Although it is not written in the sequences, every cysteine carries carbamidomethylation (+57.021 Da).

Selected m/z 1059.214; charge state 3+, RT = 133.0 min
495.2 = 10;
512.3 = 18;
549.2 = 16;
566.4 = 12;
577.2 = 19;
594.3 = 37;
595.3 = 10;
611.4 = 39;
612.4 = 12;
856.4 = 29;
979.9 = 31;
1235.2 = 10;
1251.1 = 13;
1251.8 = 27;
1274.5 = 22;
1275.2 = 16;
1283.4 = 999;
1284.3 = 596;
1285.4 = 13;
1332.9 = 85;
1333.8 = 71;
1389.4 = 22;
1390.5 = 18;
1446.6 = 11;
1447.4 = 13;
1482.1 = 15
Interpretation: NVANLVPPYESNM[+15.9949]GFHGVSAAIEFAVANLK 60%
Precursor neutral mass: 3174.620 Da
Peaks accounted for: y24++ (1283.4); y13+ or y25++ (1332.9); b6+ (611.4); b6-NH3+ (594.3); y26++ (1389.4); b5+ (512.3); b6+ isotope (612.4); b6-NH3+ isotope (595.3)

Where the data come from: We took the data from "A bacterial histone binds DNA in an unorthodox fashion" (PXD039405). Conditions of this sample: organism: Bdellovibrio bacteriovorus; material: cells; extract: sucrose gradient top fraction (soluble cytosolic proteins); method: LTQ Orbitrap Velos, CID, 120 min stepped gradient. Digested with trypsin. Peptide fragmentation: CID. Fragments were measured at unit resolution, so match them within 0.5 m/z.